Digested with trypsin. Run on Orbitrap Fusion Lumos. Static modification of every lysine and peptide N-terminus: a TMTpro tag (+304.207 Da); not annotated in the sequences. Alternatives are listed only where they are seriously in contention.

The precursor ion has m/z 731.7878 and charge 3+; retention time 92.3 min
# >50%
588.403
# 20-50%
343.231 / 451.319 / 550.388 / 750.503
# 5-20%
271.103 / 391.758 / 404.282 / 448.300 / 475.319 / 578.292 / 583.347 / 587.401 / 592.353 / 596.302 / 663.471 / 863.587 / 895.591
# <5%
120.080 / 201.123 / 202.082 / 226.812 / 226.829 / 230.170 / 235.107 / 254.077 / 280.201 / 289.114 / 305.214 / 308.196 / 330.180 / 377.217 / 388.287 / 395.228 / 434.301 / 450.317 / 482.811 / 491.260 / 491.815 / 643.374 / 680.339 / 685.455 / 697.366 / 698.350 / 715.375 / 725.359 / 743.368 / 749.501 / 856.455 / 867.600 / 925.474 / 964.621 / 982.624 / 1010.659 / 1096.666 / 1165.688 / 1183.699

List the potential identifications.
VALPPLSNSFISLVK
Confidence in the match: very high, 99%
Other possibilities: none close

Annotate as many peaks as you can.
451.319 y1 +K | 550.388 y2 +V | 663.471 y3 +L | 750.503 y4 +S | 863.587 y5 +I | 1010.659 y6 +F | 404.282 b1 +V | 475.319 b2 +A | 588.403 b3 +L | 685.455 b4 +P | 895.591 b6 +PL | 982.624 b7 +S | 1096.666 b8 +N | 1183.699 b9 +S | 964.621 b7-H2O | 1165.688 b9-H2O | 867.600 a6 | 201.123 LS internal | 202.082 SN internal | 235.107 SF internal | 271.103 SNS-H2O internal | 289.114 SNS internal | 308.196 LPP internal | 395.228 PPLS internal | 596.302 PPLSNS internal | 120.080 imm(F) | 305.214 tag ion

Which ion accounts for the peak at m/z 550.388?
The ion at m/z 550.388 is y2, corresponding to the last 2 residues (VK), charge 1+.